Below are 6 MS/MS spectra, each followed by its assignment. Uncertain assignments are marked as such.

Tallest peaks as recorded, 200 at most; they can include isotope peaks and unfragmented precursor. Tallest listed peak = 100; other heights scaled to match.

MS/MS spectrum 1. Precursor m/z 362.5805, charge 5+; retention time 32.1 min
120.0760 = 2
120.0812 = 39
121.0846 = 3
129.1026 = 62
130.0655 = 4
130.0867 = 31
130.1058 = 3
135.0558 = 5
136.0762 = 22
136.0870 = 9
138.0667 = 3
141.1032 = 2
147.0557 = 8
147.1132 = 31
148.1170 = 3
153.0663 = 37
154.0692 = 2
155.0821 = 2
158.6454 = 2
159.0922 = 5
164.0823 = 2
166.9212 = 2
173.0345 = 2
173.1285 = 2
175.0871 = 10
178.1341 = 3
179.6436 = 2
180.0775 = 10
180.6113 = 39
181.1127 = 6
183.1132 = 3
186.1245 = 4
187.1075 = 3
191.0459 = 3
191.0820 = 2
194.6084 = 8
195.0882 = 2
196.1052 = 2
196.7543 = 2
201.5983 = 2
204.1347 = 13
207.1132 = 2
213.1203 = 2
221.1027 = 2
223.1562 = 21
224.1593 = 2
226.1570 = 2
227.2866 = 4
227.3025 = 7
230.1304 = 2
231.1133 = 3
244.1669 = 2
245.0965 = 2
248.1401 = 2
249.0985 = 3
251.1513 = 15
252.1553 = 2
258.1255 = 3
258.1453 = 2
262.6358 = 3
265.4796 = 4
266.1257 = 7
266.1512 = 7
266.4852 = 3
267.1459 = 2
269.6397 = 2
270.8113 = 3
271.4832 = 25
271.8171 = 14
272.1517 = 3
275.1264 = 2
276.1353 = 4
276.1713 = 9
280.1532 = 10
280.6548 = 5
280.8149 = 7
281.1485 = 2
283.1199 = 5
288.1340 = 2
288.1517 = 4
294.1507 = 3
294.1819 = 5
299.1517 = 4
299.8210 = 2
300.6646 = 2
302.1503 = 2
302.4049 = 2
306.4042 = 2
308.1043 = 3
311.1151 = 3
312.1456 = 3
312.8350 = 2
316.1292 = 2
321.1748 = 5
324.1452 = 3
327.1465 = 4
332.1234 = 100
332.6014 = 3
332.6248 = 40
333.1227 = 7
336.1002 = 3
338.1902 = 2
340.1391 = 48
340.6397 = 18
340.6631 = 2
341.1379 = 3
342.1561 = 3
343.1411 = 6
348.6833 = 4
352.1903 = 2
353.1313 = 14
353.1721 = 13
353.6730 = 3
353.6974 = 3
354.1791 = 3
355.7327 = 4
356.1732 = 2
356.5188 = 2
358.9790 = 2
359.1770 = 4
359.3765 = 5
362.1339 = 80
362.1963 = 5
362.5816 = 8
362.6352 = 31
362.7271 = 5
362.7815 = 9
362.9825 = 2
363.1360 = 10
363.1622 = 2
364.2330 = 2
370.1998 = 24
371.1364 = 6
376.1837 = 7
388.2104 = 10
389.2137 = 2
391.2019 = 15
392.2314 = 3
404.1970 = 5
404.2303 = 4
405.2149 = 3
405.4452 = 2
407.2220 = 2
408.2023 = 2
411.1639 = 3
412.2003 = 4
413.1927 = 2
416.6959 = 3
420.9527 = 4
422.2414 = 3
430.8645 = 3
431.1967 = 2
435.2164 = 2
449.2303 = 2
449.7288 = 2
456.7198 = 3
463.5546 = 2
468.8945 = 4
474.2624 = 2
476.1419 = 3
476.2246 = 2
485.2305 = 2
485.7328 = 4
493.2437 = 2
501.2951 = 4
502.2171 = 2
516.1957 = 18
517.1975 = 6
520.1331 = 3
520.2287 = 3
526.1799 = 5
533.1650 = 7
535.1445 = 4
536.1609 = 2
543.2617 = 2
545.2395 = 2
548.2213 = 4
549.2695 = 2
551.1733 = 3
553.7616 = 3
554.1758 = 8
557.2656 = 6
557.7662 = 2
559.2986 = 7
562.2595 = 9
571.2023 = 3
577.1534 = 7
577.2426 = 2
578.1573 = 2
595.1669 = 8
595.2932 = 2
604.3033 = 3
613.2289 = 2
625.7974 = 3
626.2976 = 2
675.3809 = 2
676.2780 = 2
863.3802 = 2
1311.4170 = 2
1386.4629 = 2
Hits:
- HIHIW[Oxidation]HGSEHHQFK (0.75)
- HIHIWH[Oxidation]GSEHHQFK (0.10)
Peak assignments under the best match:
120.0812: imm. F
121.0846: imm. F iso1
129.1026: y1-H2O
130.0867: y1-NH3
130.1058: y1-H2O iso1
147.1132: y1
148.1170: y1 iso1
159.0922: imm. W
187.1075: y4^3+
194.6084: b3^2+
223.1562: a2
224.1593: a2 iso1
251.1513: b2
252.1553: b2 iso1
276.1713: y2-H2O
280.1532: y4^2+
280.6548: y4^2+ iso1
280.8149: b6^3+
281.1485: b6^3+ iso1
294.1819: y2
299.8210: b7^3+
348.6833: y5^2+
352.1903: b5^2+
358.9790: p-H2O^5+
359.1770: p-NH3^5+
359.3765: p-NH3^5+ iso1
362.5816: p^5+
362.7815: p^5+ iso1
362.9825: p^5+ iso2
364.2330: internal IHI
370.1998: b3-H2O
388.2104: b3
389.2137: b3 iso1
404.1970: y6-H2O^2+
404.2303: y3-H2O
405.2149: y3-NH3
411.1639: internal HGSE
413.1927: internal HQF
422.2414: y3
449.2303: b7^2+
449.7288: b7^2+ iso1
456.7198: y7^2+
476.2246: y8-H2O^2+
485.2305: y8^2+
501.2951: b4
553.7616: y9^2+
557.2656: b9^2+
557.7662: b9^2+ iso1
559.2986: y4
625.7974: b10^2+
626.2976: b10^2+ iso1

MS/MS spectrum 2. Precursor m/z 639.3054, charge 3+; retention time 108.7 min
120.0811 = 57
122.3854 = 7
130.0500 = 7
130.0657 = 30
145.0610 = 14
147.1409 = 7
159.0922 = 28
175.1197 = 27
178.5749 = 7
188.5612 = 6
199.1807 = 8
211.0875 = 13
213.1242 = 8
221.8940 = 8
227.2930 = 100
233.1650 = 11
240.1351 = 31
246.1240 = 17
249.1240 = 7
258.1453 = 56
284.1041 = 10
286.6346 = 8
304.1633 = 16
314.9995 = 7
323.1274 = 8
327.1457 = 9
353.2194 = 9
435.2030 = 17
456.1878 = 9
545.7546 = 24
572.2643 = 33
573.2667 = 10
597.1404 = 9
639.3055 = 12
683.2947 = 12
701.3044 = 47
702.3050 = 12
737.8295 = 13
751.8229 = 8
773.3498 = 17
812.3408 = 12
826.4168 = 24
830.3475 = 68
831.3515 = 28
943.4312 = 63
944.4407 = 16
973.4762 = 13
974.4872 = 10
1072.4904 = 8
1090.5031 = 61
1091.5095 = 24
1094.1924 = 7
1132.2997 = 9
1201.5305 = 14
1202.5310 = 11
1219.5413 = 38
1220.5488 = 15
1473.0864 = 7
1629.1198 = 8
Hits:
- SGLLAS[Dehydrated]WEFLEEHMER (0.65)
- SGLLASWE[Dehydrated]FLEEHMER (0.20)
Peak assignments under the best match:
120.0811: imm. F
145.0610: b2
159.0922: imm. W
175.1197: y1
240.1351: b3-H2O
258.1453: b3
286.6346: y4^2+
304.1633: y2
327.1457: internal AS[Dehydrated]W
353.2194: b4-H2O
435.2030: y3
456.1878: internal AS[Dehydrated]WE
545.7546: y8^2+
572.2643: y4
573.2667: y4 iso1
639.3055: p^3+
683.2947: y5-H2O
701.3044: y5
702.3050: y5 iso1
737.8295: y11^2+
773.3498: y12^2+
812.3408: y6-H2O
826.4168: b8
830.3475: y6
831.3515: y6 iso1
943.4312: y7
944.4407: y7 iso1
973.4762: b9
974.4872: b9 iso1
1072.4904: y8-H2O
1090.5031: y8
1091.5095: y8 iso1
1201.5305: y9-H2O
1202.5310: y9-H2O iso1
1219.5413: y9
1220.5488: y9 iso1

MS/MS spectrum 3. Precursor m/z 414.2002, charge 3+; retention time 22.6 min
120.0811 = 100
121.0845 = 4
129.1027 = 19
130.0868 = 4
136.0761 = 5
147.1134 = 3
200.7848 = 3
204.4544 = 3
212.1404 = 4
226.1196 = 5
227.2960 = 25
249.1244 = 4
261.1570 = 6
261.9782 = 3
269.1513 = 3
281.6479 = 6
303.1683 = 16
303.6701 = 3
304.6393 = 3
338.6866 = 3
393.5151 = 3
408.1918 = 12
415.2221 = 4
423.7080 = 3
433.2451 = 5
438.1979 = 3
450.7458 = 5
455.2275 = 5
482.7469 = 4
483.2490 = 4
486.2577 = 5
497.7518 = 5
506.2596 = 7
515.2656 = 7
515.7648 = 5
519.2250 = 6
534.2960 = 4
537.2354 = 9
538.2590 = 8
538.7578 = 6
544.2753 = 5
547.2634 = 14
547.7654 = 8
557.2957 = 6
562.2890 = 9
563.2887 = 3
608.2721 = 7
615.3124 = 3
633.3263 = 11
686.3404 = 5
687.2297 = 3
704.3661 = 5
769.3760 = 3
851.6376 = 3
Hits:
- FEK[Dimethyl]EAAEM[Oxidation]NK (0.90)
Peak assignments:
120.0811: imm. F
121.0845: imm. F iso1
129.1027: y1-H2O
130.0868: y1-NH3
147.1134: y1
249.1244: a2
261.1570: y2
281.6479: b4^2+
304.6393: y5^2+
408.1918: y3
415.2221: internal EK[Dimethyl]E
433.2451: b3
450.7458: y8-CH4SO^2+
482.7469: y8^2+
483.2490: y8^2+ iso1
486.2577: internal EK[Dimethyl]EA
515.2656: y9-CH4SO^2+
515.7648: y9-CH4SO^2+ iso1
519.2250: y4-H2O
534.2960: a4
537.2354: y4
538.2590: y9-H2O^2+
538.7578: y9-H2O^2+ iso1
544.2753: b4-H2O
547.2634: y9^2+
547.7654: y9^2+ iso1
562.2890: b4
563.2887: b4 iso1
608.2721: y5
615.3124: b5-H2O
633.3263: b5
704.3661: b6

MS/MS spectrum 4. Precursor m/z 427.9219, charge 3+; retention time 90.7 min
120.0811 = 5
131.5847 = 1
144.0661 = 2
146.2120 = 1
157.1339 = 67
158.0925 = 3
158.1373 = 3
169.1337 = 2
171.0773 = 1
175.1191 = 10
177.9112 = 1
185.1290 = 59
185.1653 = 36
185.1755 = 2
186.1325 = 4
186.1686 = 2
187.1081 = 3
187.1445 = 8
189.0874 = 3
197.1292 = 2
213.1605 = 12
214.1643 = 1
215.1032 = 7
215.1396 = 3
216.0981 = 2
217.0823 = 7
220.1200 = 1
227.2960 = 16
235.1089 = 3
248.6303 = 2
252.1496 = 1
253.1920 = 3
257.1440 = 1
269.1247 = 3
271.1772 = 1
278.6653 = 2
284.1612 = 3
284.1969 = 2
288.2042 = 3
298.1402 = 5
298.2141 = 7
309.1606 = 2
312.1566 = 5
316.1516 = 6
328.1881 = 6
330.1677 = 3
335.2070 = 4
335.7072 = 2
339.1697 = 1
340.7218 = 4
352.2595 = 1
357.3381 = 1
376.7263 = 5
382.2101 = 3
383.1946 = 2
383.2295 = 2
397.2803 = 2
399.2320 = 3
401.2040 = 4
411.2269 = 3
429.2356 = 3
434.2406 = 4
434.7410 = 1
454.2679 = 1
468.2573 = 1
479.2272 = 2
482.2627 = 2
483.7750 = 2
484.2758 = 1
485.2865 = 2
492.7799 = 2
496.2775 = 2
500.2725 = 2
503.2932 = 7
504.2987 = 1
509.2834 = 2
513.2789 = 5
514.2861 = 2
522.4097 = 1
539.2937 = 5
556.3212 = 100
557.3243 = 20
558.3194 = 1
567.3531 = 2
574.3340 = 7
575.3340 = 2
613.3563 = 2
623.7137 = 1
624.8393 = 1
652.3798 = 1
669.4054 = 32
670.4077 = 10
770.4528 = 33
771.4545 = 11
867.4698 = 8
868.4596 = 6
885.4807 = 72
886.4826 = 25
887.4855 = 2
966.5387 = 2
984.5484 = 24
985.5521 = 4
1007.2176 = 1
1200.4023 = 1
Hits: none found

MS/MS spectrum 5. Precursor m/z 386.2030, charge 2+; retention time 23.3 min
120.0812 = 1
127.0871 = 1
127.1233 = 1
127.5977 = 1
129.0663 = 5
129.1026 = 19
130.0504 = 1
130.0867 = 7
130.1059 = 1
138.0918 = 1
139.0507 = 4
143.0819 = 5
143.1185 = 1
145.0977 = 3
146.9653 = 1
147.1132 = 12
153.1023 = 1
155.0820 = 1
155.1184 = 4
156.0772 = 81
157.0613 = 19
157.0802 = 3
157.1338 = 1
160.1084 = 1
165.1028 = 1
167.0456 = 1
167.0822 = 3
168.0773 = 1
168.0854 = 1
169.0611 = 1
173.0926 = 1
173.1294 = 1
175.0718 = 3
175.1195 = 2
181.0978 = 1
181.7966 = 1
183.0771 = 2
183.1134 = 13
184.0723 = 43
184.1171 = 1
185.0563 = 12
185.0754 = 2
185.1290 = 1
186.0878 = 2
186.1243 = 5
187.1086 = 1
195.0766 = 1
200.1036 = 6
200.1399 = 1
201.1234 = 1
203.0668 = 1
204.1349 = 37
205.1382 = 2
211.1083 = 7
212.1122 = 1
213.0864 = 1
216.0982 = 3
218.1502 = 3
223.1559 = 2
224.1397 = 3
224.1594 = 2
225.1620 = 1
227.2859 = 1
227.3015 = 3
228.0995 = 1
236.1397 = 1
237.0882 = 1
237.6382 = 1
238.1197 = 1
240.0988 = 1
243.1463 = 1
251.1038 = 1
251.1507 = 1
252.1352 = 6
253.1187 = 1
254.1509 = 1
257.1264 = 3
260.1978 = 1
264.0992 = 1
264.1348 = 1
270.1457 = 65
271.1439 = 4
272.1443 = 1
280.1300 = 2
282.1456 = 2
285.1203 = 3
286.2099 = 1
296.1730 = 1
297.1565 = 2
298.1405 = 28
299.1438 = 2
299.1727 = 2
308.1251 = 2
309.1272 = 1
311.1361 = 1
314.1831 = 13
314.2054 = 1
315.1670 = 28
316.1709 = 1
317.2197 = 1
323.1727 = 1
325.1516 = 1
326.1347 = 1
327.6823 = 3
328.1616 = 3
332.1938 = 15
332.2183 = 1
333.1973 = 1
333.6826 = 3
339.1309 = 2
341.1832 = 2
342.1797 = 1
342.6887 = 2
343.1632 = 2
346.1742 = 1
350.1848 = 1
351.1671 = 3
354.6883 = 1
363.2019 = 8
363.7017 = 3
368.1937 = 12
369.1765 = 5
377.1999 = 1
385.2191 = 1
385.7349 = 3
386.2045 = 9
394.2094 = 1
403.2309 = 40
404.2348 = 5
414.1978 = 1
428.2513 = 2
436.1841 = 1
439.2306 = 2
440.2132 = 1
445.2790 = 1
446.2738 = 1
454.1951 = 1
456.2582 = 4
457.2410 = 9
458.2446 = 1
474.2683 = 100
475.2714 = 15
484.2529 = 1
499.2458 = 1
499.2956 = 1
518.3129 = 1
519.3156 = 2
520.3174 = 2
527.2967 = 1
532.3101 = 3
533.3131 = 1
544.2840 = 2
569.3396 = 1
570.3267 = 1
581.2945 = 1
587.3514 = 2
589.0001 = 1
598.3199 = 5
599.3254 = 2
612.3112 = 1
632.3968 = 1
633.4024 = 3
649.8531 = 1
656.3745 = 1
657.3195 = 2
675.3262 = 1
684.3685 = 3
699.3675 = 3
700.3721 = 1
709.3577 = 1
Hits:
- DS[Dehydrated]LAAQGK (0.50)
- D[Dehydrated]SLAAQGK (0.40)
Peak assignments under the best match:
129.1026: y1-H2O
130.0867: y1-NH3
130.1059: y1-H2O iso1
143.0819: internal AA
147.1132: y1
155.1184: internal S[Dehydrated]L-CO
157.0613: a2
157.1338: internal LA-CO
165.1028: internal S[Dehydrated]L-H2O
167.0456: b2-H2O
183.1134: internal S[Dehydrated]L
184.1171: internal S[Dehydrated]L iso1
185.0563: b2
185.1290: internal LA
186.0878: internal QG
186.1243: y2-H2O
187.1086: y2-NH3
200.1036: internal AQ
204.1349: y2
205.1382: y2 iso1
236.1397: internal S[Dehydrated]LA-H2O
237.6382: y5^2+
254.1509: internal S[Dehydrated]LA
257.1264: internal AQG
270.1457: a3
280.1300: b3-H2O
298.1405: b3
299.1438: b3 iso1
314.1831: y3-H2O
315.1670: y3-NH3
316.1709: y3-NH3 iso1
328.1616: internal AAQG
332.1938: y3
333.1973: y3 iso1
341.1832: a4
351.1671: b4-H2O
369.1765: b4
377.1999: p-H2O^2+
385.2191: y4-H2O
386.2045: p^2+
403.2309: y4
404.2348: y4 iso1
440.2132: b5
457.2410: y5-NH3
458.2446: y5-NH3 iso1
474.2683: y5
475.2714: y5 iso1
570.3267: y6-NH3
587.3514: y6
656.3745: y7

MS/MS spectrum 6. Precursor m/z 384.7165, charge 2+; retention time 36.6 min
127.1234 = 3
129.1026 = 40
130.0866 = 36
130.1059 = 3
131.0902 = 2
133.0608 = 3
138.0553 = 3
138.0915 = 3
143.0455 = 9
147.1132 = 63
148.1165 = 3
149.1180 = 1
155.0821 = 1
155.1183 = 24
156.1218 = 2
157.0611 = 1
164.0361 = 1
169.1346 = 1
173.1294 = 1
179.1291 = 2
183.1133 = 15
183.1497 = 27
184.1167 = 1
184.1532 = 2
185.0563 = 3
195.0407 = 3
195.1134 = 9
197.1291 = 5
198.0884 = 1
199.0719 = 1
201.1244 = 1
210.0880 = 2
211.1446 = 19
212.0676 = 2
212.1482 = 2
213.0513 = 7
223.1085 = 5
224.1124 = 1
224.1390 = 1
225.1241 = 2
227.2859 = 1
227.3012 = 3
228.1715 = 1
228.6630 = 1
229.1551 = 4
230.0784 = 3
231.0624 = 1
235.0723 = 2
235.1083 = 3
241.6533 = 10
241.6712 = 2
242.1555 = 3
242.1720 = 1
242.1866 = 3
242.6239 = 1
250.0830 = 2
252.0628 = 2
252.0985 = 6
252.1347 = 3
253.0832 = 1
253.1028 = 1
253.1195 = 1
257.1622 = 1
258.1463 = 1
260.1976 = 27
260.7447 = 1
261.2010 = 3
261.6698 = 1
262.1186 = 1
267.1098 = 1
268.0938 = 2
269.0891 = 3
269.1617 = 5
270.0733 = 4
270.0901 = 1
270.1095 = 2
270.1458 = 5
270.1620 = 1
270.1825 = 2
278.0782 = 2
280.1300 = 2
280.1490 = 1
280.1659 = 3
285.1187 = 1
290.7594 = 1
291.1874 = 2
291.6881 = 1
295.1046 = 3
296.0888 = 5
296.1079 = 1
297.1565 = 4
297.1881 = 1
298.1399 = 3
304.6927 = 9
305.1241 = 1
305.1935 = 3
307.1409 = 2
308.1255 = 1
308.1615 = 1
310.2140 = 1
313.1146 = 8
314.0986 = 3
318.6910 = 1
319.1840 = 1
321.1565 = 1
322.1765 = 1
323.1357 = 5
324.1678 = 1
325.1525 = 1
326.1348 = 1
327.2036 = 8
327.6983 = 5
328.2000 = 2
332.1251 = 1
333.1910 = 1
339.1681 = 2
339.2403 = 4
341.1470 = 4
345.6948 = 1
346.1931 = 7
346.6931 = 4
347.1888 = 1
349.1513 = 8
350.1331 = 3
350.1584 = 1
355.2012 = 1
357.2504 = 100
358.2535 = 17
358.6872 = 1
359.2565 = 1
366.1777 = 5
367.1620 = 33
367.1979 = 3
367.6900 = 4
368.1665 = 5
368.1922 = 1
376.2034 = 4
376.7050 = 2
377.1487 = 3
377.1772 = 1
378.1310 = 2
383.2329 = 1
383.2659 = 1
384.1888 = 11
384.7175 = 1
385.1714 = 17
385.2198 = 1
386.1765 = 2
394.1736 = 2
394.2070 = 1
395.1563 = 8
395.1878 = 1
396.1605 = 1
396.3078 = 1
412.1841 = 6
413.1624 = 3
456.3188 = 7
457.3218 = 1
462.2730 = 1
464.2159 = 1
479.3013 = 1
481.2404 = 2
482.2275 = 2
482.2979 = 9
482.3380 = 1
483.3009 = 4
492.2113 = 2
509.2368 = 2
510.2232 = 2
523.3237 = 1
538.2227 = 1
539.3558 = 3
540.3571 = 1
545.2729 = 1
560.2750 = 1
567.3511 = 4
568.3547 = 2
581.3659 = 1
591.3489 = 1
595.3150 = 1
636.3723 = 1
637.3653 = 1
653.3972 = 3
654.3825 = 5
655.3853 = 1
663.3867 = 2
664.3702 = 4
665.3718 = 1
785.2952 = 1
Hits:
- DNT[Dehydrated]VPLK (0.90)
Peak assignments:
129.1026: y1-H2O
130.0866: y1-NH3
130.1059: y1-H2O iso1
131.0902: y1-NH3 iso1
147.1132: y1
148.1165: y1 iso1
149.1180: y1 iso2
155.1183: internal T[Dehydrated]V-CO
156.1218: internal T[Dehydrated]V-CO iso1
169.1346: internal VP-CO
183.1133: internal T[Dehydrated]V
183.1497: internal PL-CO
184.1167: internal T[Dehydrated]V iso1
184.1532: internal PL-CO iso1
197.1291: internal VP
198.0884: internal NT[Dehydrated]
211.1446: internal PL
212.0676: b2-H2O
212.1482: internal PL iso1
213.0513: b2-NH3
228.6630: y4^2+
230.0784: b2
242.1866: y2-H2O
260.1976: y2
261.2010: y2 iso1
261.6698: y5-NH3^2+
270.1825: y5^2+
280.1659: internal T[Dehydrated]VP
285.1187: a3
295.1046: b3-H2O
296.0888: b3-NH3
296.1079: b3-H2O iso1
297.1565: internal NT[Dehydrated]V
310.2140: internal VPL
313.1146: b3
318.6910: y6-NH3^2+
327.2036: y6^2+
339.2403: y3-H2O
357.2504: y3
358.2535: y3 iso1
359.2565: y3 iso2
376.2034: p-NH3^2+
376.7050: p-NH3^2+ iso1
384.1888: a4
384.7175: p^2+
385.2198: p^2+ iso1
394.1736: b4-H2O
394.2070: internal NT[Dehydrated]VP
395.1563: b4-NH3
396.1605: b4-NH3 iso1
412.1841: b4
456.3188: y4
457.3218: y4 iso1
481.2404: a5
492.2113: b5-NH3
509.2368: b5
539.3558: y5
540.3571: y5 iso1
636.3723: y6-NH3
653.3972: y6

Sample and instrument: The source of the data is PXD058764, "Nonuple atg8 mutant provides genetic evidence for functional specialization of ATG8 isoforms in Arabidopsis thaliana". Sample from Arabidopsis thaliana. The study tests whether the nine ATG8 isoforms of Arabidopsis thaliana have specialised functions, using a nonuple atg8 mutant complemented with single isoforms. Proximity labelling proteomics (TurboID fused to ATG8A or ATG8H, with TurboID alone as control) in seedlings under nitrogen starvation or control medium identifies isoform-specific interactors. Sample conditions: strain: Col-0; material: seedlings, 7-day-old; extract: streptavidin pull-down of biotinylated proteins, on-bead trypsin digest. For digestion, trypsin was used. Acquisition: HCD on Orbitrap Exploris 480.